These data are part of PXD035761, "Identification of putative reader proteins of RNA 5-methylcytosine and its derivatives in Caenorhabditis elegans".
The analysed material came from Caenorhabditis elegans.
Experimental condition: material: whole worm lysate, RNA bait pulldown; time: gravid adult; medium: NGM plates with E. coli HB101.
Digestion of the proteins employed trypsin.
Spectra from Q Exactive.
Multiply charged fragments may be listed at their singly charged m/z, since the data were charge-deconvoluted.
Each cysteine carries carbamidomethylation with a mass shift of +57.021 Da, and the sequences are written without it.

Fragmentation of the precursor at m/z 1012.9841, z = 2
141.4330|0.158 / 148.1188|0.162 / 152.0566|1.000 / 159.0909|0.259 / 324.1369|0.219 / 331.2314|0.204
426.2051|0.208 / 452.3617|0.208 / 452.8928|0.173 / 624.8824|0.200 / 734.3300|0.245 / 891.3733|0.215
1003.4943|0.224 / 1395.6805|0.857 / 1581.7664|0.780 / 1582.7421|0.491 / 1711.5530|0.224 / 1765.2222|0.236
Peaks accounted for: y3 +ALK (331.2314), y13 (1395.6805), y14 +W (1581.7664), b5-H2O (426.2051), imm. W (159.0909)
ID: GGESIWGGPFEDEFVSALK - 60%
Measured neutral mass: 2023.954 Da